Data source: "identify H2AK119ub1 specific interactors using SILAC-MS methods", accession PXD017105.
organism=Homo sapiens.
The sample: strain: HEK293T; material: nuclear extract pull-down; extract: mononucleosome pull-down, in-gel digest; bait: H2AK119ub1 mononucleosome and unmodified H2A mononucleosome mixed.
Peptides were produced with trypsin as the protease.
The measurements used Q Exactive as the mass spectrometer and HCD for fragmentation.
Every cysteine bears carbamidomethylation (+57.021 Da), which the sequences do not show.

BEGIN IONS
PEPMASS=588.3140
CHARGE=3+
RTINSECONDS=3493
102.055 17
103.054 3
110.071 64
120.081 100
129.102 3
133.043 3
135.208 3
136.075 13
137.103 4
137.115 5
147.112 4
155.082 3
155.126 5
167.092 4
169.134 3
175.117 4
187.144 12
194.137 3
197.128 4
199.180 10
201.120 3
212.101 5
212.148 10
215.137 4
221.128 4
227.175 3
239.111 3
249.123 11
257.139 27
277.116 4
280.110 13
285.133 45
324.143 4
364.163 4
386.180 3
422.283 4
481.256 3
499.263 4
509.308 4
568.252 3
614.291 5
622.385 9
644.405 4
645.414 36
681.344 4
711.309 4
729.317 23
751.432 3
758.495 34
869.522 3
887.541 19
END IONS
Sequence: HFTIDDFEIGR(+10.01)PLGK(+8.01) (high, 99%)
Modified residues: a heavy SILAC label on R11 and a heavy SILAC label on K15
Chemical formula: C68[13C]12H121N15[15N]6O23
Calculated mass: 1761.9169 Da
Precursor mass error: +1.9 ppm
Explained intensity: 79%
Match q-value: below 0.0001
From protein: Aurora kinase B (AURKB, Q96GD4)
Position in protein: 71-85
Precursor neutral mass: 1761.920 Da
Order not shown by the fragments: H1-F2, G10-R11, P12-L13
Fragment ions: imm. F = 120.081, imm. H = 110.071, b2 = 285.133, y6 = 645.414, y7 = 758.495, a2 = 257.139, b6 = 729.317, y8 = 887.541, imm. E = 102.055, internal TI-CO = 187.144, internal FT = 249.123, y2 = 212.148, y1 = 155.126, b5 = 614.291, y1-H2O = 137.115, y4 = 422.283, internal TI-H2O = 197.128, internal FE = 277.116, b4 = 499.263, b6-H2O = 711.309, internal FT-CO = 221.128, internal TI = 215.137, y8-H2O = 869.522, b4-H2O = 481.256, b3 = 386.180, y2-H2O = 194.137